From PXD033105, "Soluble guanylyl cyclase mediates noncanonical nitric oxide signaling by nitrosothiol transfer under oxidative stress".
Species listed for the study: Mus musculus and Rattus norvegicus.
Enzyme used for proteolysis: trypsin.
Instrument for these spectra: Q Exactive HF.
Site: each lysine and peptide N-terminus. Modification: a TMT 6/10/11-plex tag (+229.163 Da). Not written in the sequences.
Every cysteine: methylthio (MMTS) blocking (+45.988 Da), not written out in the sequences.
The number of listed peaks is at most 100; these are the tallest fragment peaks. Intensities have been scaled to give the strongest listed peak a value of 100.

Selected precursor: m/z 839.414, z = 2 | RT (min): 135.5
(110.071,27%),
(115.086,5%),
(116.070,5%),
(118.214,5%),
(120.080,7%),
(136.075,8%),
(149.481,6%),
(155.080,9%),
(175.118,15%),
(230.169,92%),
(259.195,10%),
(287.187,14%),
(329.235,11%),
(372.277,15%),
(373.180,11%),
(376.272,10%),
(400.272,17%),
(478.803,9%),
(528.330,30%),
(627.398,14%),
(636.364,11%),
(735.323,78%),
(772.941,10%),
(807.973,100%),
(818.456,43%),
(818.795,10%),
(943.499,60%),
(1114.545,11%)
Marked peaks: y1 at 175.118, intact tag at 230.169, a1 at 259.195, b1 at 287.187, a2 at 372.277, b2 at 400.272, b3 at 528.330, b4 at 627.398, y7 at 735.323, b7 at 943.499
Call: GIQVSNDGPCLGSR
How sure: strong, 90%
Mods: only the fixed ones
Calculated monoisotopic mass: 1676.8177 Da
Taxon: Rattus norvegicus
Measured neutral mass: 1676.813 Da
Order not shown by the fragments: S5-D7, G8-S13